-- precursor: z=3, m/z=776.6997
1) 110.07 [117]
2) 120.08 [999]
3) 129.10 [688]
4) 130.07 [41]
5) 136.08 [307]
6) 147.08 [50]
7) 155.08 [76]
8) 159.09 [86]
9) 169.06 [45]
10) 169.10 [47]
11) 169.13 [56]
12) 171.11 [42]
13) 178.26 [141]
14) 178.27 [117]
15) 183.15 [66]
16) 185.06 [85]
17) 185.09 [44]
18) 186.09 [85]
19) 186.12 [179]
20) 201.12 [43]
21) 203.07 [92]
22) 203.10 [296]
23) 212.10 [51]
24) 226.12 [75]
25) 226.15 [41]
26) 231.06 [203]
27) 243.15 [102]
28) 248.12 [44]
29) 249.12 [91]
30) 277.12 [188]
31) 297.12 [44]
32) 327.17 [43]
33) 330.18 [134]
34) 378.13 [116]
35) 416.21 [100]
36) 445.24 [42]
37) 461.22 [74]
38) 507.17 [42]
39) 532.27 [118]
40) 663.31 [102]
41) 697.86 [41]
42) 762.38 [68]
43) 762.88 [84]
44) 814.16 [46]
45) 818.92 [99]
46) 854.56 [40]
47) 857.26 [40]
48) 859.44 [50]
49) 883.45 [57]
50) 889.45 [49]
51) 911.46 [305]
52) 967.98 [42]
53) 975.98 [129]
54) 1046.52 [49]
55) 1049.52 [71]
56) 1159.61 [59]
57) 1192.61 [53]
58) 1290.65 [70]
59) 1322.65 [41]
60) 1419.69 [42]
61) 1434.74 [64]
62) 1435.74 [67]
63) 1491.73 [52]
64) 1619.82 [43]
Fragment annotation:
203.10,y2
445.24,y5
532.27,y6
663.31,y7
697.86,y13^2
762.38,y14^2
818.92,y15^2
911.46,y17^2
975.98,y18^2
1049.52,y19^2
231.06,b2
378.13,b3
507.17,b4
185.09,y2-H2O
1290.65,y12-NH3
1619.82,y15-NH3
203.07,a2
186.09,internal GQ
186.12,internal GK
226.15,internal KP
243.15,internal GGK
249.12,internal FE-CO
277.12,internal FE
330.18,internal SGGK
120.08,imm(F)
762.88,y14^2 iso1
Peptide call: DDFEGQLESDRFLLMSGGKPS (near certain, 99%)
Modified residues: none | Elemental formula: C100H154N26O36S | Intensity explained: 54% | Backbone bonds with an ion: 10 of 20 | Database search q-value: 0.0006 | Protein match: Reelin (RELN, P78509) | Residues: 2171-2191 | Stretches of unproven order: G5-Q6, S9-L14, G17-K19, P20-S21

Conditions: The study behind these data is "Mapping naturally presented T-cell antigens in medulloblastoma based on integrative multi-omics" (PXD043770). Species: Homo sapiens. Experimental condition: material: brain tumor tissue; clinical group: medulloblastoma; extract: HLA class II immunoprecipitation (Tü39 and L243). These peptides were analyzed without prior protease digestion. Instrument: Orbitrap Fusion Lumos; fragmentation: HCD.